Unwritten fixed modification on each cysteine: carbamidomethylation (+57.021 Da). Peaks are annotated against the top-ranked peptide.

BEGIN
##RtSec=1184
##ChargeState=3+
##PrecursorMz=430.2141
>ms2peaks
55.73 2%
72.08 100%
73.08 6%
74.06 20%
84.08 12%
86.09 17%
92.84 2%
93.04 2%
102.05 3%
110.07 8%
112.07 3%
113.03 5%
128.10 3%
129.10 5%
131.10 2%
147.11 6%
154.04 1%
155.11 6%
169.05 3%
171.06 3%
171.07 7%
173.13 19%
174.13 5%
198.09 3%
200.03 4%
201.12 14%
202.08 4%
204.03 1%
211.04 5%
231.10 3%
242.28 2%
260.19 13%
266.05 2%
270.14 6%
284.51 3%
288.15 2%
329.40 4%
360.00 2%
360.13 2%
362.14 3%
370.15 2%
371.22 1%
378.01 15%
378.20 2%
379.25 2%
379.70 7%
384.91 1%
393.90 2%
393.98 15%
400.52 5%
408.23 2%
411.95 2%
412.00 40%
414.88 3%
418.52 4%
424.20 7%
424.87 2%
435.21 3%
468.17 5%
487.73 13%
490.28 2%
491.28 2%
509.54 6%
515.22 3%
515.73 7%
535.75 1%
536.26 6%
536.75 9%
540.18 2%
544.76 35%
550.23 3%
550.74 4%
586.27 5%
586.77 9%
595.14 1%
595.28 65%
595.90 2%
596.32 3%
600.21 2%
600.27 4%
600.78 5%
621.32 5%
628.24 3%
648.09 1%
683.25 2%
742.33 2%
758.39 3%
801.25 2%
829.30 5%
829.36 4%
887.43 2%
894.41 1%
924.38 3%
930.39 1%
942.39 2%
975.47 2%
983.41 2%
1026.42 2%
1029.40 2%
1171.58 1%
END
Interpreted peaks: y1 at 147.11, y2 at 260.19, y4 at 490.28, y5 at 621.32, y6 at 758.39, y6²⁺ at 379.70, y7 at 887.43, y8²⁺ at 487.73, y9²⁺ at 544.76, y10²⁺ at 595.28, b2 at 201.12, b9²⁺ at 515.22, y1-H2O at 129.10, y3-H2O at 371.22, y7-H2O²⁺ at 435.21, y9-H2O²⁺ at 535.75, y10-H2O²⁺ at 586.27, y10-NH3²⁺ at 586.77, parent-H2O³⁺ at 424.20, TE internal at 231.10, MTE internal at 362.14, immonium V at 72.08, immonium T at 74.06, immonium L/I at 86.09, immonium E at 102.05, immonium H at 110.07, immonium V M+1 at 73.08
Sequence: VTNSEHMTELK, 99%
Mods: none; Formula: C53H89N15O20S; Share of listed intensity explained: 54%; Cleavages seen: 9 of 10; Order not fixed by the main ion series: T8-E9

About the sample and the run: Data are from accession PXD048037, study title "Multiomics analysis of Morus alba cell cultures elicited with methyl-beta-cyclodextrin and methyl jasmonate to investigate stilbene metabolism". The sample comes from Morus alba. Recorded for this sample: material: suspension culture cells; extract: total protein, phenol extraction, tryptic digest. Peptides were produced with trypsin as the protease. How were the spectra acquired? On 6550 iFunnel Q-TOF LC/MS, using CID.